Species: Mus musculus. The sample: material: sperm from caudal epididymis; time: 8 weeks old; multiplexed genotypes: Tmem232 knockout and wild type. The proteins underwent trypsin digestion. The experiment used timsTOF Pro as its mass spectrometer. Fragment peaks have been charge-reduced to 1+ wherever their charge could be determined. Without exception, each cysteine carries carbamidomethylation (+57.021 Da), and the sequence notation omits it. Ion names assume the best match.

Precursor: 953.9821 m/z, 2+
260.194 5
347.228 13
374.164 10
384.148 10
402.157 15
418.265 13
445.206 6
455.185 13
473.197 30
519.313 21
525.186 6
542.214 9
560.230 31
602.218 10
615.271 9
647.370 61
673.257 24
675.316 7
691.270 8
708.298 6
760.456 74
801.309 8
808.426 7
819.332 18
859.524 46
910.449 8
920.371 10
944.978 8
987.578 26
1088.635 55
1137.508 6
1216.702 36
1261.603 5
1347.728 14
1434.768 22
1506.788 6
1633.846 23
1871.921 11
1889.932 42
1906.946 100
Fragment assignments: 260.194 = y2, 347.228 = y3, 418.265 = y4, 519.313 = y5, 647.370 = y6, 760.456 = y7, 859.524 = y8, 987.578 = y9, 1088.635 = y10, 1216.702 = y11, 1347.728 = y12, 1434.768 = y13, 1633.846 = y15, 402.157 = b4, 473.197 = b5, 560.230 = b6, 691.270 = b7, 819.332 = b8, 920.371 = b9, 808.426 = y15-H2O^2+, 384.148 = b4-H2O, 455.185 = b5-H2O, 542.214 = b6-H2O, 673.257 = b7-H2O, 801.309 = b8-H2O, 374.164 = a4, 445.206 = a5, 944.978 = prec-H2O^2+, 1906.946 = prec
Putative peptide: ASDQASMQTQVLQTASLK
Probability: 99%
Other possibilities: n/a
Elemental formula: C78H135N23O30S
Calculated monoisotopic mass: 1905.9466 Da
Error: +1.6 ppm
Intensity explained: 86%
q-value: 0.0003
Observed mass: 1905.950 Da
Order taken from the database: A1-D3, L17-K18